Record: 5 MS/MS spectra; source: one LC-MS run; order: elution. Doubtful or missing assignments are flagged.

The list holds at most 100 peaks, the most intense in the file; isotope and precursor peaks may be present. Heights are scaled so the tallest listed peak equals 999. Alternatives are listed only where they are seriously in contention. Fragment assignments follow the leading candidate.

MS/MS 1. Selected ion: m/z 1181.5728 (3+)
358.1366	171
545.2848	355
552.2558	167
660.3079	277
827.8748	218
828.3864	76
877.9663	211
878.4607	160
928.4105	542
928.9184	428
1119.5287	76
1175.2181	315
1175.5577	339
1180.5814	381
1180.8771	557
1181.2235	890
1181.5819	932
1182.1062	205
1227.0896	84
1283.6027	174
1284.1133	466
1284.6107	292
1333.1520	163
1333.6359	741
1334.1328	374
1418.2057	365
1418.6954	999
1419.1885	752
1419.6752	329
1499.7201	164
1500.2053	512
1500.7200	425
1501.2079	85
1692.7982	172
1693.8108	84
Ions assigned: y4 545.2848, y5 660.3079, y14 1692.7982, y22^2 1284.1133, y23^2 1333.6359, y25^2 1418.6954, y26^2 1500.2053, y29^3 1119.5287, b12 1283.6027, precursor-NH3^3 1175.2181, int(NDQ) 358.1366, precursor-NH3^3+i 1175.5577, y22^2+i 1284.6107, y23^2+i 1334.1328, y25^2+i 1419.1885, y26^2+i 1500.7200, y14+i 1693.8108
Candidates:
1. AINDQYGIVN[+0.9840]GHVETVHSFTNDQNLIDNFHK picked at isotope +2, tentative
2. AINDQYGIVNGHVETVHSFTNDQNLIDNFHK picked at isotope +3, doubtful
3. ALNDQYGIVNGHVETVHSFTNDQNLIDNFHK picked at isotope +3, doubtful
Observed mass: 3541.697 Da (M+2 peak)

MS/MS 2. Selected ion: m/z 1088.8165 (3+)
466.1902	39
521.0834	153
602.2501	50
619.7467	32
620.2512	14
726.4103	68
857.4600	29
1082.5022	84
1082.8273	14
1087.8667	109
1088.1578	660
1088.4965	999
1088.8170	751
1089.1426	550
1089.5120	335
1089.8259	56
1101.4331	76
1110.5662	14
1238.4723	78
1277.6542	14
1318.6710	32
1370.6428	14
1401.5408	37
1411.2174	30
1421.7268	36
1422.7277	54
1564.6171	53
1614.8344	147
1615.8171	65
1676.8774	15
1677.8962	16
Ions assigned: y3 466.1902, y8 1101.4331, y9 1238.4723, y9^2 619.7467, y10 1401.5408, y11 1564.6171, b6 726.4103, b7 857.4600, y9^2+i 620.2512
Candidates:
1. LRLVEDMPDEQAMGLYYHEEYVDMC[+57.0215]R picked at isotope +2, fairly confident
Modified residues: carbamidomethylation on C25 | Share of listed intensity explained: 9% | Observed mass: 3263.428 Da (M+2 peak)

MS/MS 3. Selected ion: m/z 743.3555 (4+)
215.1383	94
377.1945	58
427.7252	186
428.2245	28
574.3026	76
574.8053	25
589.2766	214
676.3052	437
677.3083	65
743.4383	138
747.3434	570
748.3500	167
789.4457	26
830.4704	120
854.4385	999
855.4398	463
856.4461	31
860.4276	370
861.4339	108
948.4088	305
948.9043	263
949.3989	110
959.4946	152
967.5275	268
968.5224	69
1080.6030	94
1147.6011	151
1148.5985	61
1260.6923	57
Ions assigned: y3 377.1945, y5 589.2766, y6 676.3052, y7 747.3434, y8 860.4276, y9 959.4946, y6+i 677.3083, y7+i 748.3500, y8+i 861.4339
Candidates:
1. VGMDDLAAEM[+15.9949]KGGDLNYDVVIASPDAMR picked at isotope +1, doubtful
2. VGM[+15.9949]DDLAAEMKGGDLNYDVVIASPDAMR picked at isotope +1, doubtful
Observed mass: 2969.393 Da (M+1 peak)

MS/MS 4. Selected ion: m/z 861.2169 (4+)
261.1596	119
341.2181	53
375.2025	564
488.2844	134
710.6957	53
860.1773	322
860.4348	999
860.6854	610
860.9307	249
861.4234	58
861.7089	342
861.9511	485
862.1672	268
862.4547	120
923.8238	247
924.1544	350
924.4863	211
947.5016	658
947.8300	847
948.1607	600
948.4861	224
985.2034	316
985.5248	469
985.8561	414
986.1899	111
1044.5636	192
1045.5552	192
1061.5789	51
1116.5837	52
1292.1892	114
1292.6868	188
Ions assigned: y9 1044.5636, y25^3 923.8238, y26^3 947.5016, y27^3 985.2034, b2 261.1596, b3 375.2025, b4 488.2844, b23^2 1292.1892, int(LNL) 341.2181, y25^3+i 924.1544, y25^3+2i 924.4863, y26^3+i 947.8300, y26^3+2i 948.1607, b23^2+i 1292.6868
Candidates:
1. FLNLIAGEPDISRVPIMIDSSKWEVIEAGLK picked at isotope +1, tentative
Observed mass: 3440.838 Da (M+1 peak)

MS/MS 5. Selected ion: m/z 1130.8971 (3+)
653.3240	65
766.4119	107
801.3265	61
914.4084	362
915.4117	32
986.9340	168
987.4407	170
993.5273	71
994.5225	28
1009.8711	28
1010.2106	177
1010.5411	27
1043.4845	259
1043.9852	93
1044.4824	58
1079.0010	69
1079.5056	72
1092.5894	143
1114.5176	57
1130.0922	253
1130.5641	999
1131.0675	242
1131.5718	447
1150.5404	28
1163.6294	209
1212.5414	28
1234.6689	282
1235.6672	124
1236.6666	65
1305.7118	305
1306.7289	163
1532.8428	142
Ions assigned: y5 653.3240, y6 766.4119, y8 993.5273, y9 1092.5894, y10 1163.6294, y11 1234.6689, y12 1305.7118, y14 1532.8428, b6 801.3265, b7 914.4084, b10 1212.5414, b17^2 986.9340, b18^2 1043.4845, b19^2 1079.0010, b20^2 1114.5176, b7+i 915.4117, b17^2+i 987.4407, y8+i 994.5225, b18^2+i 1043.9852, b18^2+2i 1044.4824, b19^2+i 1079.5056, y11+i 1235.6672, y11+2i 1236.6666
Candidates:
1. C[+39.9949]HFHVHIPSNPDFSSLNLAAAVQVLSYEVR, doubtful
Observed mass: 3389.669 Da

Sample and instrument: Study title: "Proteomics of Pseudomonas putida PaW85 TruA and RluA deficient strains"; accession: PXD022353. Material from Pseudomonas putida KT2440 was analysed. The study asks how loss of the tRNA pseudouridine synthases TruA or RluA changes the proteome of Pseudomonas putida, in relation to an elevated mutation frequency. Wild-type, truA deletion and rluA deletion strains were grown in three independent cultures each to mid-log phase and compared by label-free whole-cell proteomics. Conditions of this sample: strain: PaW85 (KT2440 isogenic); material: whole cells; genotype: wild type; medium: M9 glucose + casamino acids; time: mid-log phase. The proteins had been digested by trypsin. The spectra were recorded on LTQ Orbitrap XL.